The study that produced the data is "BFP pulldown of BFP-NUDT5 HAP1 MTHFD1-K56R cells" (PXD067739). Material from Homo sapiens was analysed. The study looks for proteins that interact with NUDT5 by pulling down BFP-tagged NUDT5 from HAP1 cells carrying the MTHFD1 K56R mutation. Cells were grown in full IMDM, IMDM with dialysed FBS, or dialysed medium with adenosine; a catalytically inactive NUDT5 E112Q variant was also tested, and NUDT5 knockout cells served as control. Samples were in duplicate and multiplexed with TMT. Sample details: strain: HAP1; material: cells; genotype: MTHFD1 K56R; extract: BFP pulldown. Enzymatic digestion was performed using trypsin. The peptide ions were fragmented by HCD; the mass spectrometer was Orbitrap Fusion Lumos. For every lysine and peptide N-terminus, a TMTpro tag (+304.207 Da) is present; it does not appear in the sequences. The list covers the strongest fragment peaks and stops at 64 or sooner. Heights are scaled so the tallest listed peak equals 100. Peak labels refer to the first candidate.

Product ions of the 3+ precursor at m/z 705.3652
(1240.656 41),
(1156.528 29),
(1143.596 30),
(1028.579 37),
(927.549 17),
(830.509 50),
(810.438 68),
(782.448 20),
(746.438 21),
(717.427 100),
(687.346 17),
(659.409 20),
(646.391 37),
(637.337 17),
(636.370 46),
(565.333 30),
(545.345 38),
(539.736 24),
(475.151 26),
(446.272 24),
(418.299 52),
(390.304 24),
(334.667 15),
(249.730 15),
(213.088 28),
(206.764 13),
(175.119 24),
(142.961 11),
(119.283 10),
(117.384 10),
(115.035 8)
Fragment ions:
* 175.119 = y1 +R
* 446.272 = y4 +SAL
* 545.345 = y5 +V
* 646.391 = y6 +T
* 717.427 = y7 +A
* 830.509 = y8 +L
* 418.299 = b1 +I
* 565.333 = b2 +M[Oxidation]
* 636.370 = b3 +A
* 810.438 = b5 +SS
* 1028.579 = y10-CH4SO
* 1143.596 = y11-CH4SO
* 1240.656 = y12-CH4SO
* 687.346 = y13-H2O²⁺
* 659.409 = b4-CH4SO
* 746.438 = b5-CH4SO
* 390.304 = a1
* 213.088 = int. PD
* 475.151 = int. PDM[Oxidation]D
Best candidate: IM[Oxidation]ASSPDM[Oxidation]DLATVSALR (99%)
Modifications: oxidation on M2 and oxidation on M8; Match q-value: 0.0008; From protein: Pyrroline-5-carboxylate reductase 1, mitochondrial (PYCR1, P32322); Order not shown by the fragments: P6-D9, S14-L16